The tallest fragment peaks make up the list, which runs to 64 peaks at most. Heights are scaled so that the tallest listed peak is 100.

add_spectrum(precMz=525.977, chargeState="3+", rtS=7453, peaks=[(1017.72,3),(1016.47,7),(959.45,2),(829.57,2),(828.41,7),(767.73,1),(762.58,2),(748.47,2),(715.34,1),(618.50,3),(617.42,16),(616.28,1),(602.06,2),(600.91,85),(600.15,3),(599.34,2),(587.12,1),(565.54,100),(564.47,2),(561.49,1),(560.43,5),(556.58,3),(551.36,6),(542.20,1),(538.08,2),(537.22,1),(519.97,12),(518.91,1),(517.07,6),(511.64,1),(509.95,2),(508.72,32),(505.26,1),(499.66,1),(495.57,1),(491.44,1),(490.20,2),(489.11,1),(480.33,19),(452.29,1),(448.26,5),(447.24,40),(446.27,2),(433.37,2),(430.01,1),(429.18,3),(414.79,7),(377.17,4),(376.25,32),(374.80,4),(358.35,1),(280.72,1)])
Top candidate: (tmt)-DLEQLMGIAK(tmt), probability 99%
PTMs: a TMT 6/10/11-plex tag on the N-terminus and a TMT 6/10/11-plex tag on K10
Chemical formula: C64[13C]8H124N14[15N]2O20S
Share of listed intensity explained: 87%
Bond coverage: 5 of 9
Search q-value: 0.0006
Observed mass: 1574.909 Da
Peak annotations:
565.54	b8^2
600.91	b9^2
447.24	y2
508.72	b7^2
376.25	y1
480.33	b6^2
617.42	y4
519.97	precursor-H2O^3
1016.47	b7
414.79	b5^2
828.41	b5
448.26	y2 13C
560.43	y3
377.17	y1 13C
374.80	y5^2
618.50	y4 13C
429.18	y2-H2O
829.57	b5 13C
748.47	y5
561.49	y3 13C
430.01	y2-H2O 13C

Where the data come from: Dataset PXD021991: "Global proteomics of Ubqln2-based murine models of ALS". The study covers Homo sapiens and Mus musculus. Conditions of this sample: material: hippocampus; tmt channels: Ubqln2 knockout and wild type littermates mixed; method: TMT10-plex SPS-MS3, Orbitrap Fusion; fraction: 2. The sample was digested using trypsin. Fragmentation was done with CID. Fragment masses are of low resolution, good to about 0.5 m/z.